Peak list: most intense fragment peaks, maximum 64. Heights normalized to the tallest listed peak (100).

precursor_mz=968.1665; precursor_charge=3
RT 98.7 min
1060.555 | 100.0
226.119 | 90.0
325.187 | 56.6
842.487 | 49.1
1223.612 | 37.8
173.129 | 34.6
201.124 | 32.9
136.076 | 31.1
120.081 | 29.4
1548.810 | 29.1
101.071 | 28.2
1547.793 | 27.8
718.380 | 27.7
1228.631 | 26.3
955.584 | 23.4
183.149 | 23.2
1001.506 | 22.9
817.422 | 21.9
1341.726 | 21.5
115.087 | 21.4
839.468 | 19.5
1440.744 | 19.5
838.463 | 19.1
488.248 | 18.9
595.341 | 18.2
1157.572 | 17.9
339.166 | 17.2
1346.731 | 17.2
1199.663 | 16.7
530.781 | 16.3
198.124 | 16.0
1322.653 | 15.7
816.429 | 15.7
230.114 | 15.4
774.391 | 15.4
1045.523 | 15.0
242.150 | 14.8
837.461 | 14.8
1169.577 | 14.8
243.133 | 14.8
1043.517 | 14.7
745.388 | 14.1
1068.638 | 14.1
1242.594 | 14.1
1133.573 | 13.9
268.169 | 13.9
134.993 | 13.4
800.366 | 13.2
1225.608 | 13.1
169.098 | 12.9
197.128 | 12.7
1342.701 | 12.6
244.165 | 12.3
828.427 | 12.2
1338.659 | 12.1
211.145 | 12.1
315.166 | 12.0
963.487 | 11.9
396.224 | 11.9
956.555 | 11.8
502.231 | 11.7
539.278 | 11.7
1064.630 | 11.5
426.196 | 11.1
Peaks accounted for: 1060.555 y9, 325.187 internal-PQV, 1223.612 y10, 173.129 a2, 201.124 b2, 136.076 immonium Y, 120.081 immonium F, 1548.810 y13 M+1, 101.071 immonium Q, 1547.793 y13, 817.422 b7, 488.248 internal-PQVY, 530.781 y9^2, 816.429 y7, 774.391 y13^2, 1043.517 b9, 745.388 y6, 1242.594 b11, 1342.701 y23-18^2, 1338.659 b12-17, 963.487 y8, 502.231 internal-PFAAD, 539.278 internal-PEAQL, 426.196 internal-PEAQ
Candidate: TVLELM(ox)NPEAQLPQVYPFAADLYQK(+8)
Estimated confidence: fairly confident
Modifications: oxidation on M6 and a heavy SILAC label on K25; Chemical formula: C127[13C]6H204N28[15N]2O40S; Calculated mass: 2901.4714 Da; Precursor error: +2.2 ppm; Intensity explained: 44%; Organism: Homo sapiens; Observed mass: 2901.478 Da

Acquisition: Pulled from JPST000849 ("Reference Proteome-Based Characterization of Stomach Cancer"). Sample organism: Homo sapiens. Enzyme: trypsin. Mass spectrometer Q Exactive, fragmentation HCD.